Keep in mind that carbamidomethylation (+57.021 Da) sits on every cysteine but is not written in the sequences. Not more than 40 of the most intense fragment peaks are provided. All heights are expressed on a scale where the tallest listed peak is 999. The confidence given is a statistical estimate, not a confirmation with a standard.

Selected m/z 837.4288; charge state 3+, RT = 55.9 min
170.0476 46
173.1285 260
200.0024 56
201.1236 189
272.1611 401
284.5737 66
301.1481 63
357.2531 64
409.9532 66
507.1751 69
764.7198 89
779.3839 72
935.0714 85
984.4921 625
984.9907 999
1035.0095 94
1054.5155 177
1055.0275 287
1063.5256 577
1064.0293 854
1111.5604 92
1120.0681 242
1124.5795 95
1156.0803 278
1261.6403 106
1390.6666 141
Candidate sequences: {"SLALGTPAFYVEHAEEFLAAFAR": "90%"}
Mods: none; Monoisotopic mass: 2509.2642 Da; Precursor error: +0.2 ppm; Intensity explained: 80%; Organism: Ferrimicrobium acidiphilum; Precursor neutral mass: 2509.265 Da
Ions assigned: 1124.5795 y(10), 1261.6403 y(11), 1390.6666 y(12), 984.4921 y(17)++, 1035.0095 y(18)++, 1063.5256 y(19)++, 1120.0681 y(20)++, 201.1236 b(2), 272.1611 b(3), 1054.5155 y(19)-H2O++, 1111.5604 y(20)-NH3++, 173.1285 a(2), 984.9907 y(17)++ M+1, 1064.0293 y(19)++ M+1

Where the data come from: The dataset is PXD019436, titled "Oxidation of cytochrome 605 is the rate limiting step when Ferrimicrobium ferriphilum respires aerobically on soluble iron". Sample organism: Ferrimicrobium acidiphilum DSM 19497. Sample conditions: strain: DSM 19497; material: cells. Protease for the digest: trypsin. MS2 spectra: HCD, acquired on Orbitrap Fusion.